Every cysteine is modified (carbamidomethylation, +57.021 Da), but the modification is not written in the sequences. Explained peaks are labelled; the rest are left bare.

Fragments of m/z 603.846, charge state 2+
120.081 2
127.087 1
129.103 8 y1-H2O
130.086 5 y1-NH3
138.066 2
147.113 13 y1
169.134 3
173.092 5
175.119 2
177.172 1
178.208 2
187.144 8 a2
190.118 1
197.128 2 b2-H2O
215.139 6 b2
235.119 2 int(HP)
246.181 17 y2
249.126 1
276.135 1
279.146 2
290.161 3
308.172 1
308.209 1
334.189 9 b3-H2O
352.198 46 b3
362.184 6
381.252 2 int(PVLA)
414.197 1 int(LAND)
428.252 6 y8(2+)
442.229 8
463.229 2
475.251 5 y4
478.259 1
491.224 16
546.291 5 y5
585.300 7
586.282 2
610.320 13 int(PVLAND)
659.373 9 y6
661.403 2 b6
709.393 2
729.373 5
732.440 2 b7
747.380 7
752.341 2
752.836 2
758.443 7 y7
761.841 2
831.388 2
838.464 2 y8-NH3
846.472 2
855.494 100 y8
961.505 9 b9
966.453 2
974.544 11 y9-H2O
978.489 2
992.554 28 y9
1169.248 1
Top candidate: TLHPVLANDVK
Confidence in the match: firm
Could also be: none
Modifications: none
Monoisotopic mass: 1205.6768 Da
Matched intensity: 76%
Bond coverage: 8 of 10
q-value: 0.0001
Protein: Aminopeptidase (LOC113497103, A0A7E5VVH8)
Protein's organism: Trichoplusia ni
Stretches of unproven order: T1-L2, N8-D9

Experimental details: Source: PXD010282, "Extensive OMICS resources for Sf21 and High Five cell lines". Species in the dataset: Spodoptera frugiperda and Trichoplusia ni. Experimental condition: strain: High Five; material: cells; extract: tryptic peptides, high pH reversed-phase prefractionated; method: MaxQuant Andromeda peak list, HCD FTMS. The proteins underwent trypsin digestion. Charge deconvolution was applied to those fragments whose charge was readable.